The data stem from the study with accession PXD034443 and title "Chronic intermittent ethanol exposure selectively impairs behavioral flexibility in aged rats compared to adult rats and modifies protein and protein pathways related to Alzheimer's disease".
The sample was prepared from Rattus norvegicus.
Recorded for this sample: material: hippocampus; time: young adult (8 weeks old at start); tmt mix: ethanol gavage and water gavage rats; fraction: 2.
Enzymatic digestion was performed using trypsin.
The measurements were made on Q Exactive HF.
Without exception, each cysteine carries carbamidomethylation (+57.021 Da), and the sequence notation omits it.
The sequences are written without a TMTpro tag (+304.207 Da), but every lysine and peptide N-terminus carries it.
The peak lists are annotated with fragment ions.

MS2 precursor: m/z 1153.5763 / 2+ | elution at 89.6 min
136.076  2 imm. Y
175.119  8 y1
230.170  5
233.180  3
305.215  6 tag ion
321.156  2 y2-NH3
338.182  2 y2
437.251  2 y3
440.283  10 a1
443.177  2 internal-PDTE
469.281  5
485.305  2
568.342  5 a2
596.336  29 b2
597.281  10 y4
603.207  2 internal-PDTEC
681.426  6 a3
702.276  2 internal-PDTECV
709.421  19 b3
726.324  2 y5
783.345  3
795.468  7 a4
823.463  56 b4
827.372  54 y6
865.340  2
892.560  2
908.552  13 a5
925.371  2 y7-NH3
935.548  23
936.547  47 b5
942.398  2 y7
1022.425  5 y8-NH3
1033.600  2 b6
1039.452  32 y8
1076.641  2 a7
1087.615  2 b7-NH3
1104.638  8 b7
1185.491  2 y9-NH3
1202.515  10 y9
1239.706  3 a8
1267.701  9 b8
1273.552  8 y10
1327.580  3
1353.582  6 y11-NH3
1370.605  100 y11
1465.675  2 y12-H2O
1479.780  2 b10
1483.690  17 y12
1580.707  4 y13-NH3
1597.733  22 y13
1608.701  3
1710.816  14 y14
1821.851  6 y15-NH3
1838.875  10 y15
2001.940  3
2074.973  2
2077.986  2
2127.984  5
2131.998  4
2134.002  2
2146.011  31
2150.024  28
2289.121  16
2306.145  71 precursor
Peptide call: YQLNLPAYPDTECVYR (firm, 99%)
PTMs: only the fixed ones; Chemical formula: C98[13C]7H157N23[15N]2O31S; Precursor error: +0.3 ppm; Cleavages seen: 15 of 15; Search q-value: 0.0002; Neutral mass: 2305.138 Da